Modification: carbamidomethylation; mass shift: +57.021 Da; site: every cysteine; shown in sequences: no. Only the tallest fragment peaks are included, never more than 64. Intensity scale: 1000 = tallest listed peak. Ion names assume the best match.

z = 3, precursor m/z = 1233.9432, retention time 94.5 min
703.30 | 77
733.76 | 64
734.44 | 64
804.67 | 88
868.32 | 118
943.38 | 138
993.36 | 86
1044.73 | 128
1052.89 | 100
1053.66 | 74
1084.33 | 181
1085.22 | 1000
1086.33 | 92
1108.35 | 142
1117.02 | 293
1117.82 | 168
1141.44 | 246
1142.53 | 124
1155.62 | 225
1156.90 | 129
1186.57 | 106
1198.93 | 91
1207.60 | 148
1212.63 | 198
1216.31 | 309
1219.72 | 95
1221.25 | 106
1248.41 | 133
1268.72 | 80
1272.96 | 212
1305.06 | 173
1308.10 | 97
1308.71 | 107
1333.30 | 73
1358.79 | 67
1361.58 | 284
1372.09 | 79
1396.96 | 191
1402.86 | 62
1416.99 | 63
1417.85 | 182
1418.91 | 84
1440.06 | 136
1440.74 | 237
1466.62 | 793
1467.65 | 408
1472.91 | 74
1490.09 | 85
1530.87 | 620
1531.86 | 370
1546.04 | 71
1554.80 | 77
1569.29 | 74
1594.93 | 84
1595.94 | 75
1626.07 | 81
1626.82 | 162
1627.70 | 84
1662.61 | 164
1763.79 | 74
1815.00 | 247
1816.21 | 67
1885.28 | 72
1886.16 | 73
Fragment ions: 868.32 y7 | 1084.33 y9 +TD | 1155.62 y10 +A | 1268.72 y11 +L | 1466.62 y13 +PT | 733.76 y13++ | 993.36 y18++ | 1305.06 y24++ | 1361.58 y25++ +L | 1440.74 y27++ +SA | 1554.80 y29++ +EV | 1626.82 y31++ +GS | 1662.61 y32++ +A | 1417.85 b14 | 1530.87 b15 +I | 1885.28 b19 | 943.38 b19++ | 1052.89 b21++ +GY | 1216.31 b24++ +Q[Deamidated]PT | 1308.71 b26++ +LA | 1416.99 b28++ +TD | 1569.29 b31++ +M[Oxidation]GT | 1763.79 b34++ +MQE | 1546.04 y29-H2O++ | 1186.57 b12-H2O | 1626.07 b32-H2O++ | 1085.22 y31+++ or y20++ | 1490.09 y28++ or b29++ | 1418.91 b14 iso1 | 1467.65 y13 iso1 | 1531.86 b15 iso1 | 1886.16 b19 iso1
Top hit: FTQAGSEVSALLGRIPSAVGYQ[Deamidated]PTLATDM[Oxidation]GTMQER (55%); or FTQAGSEVSALLGR[Deamidated]IPSAVGYQPTLATDM[Oxidation]GTMQER (5%); or FTQAGSEVSALLGR[Deamidated]IPSAVGYQPTLATDMGTM[Oxidation]QER (5%)

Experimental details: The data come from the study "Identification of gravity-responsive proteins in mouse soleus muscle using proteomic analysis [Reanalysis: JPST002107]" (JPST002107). Taxonomy: Mus musculus. Digestion enzyme: trypsin. Spectra were recorded on LTQ Orbitrap Elite using CID fragmentation. Expect fragment mass errors of up to 0.5 m/z.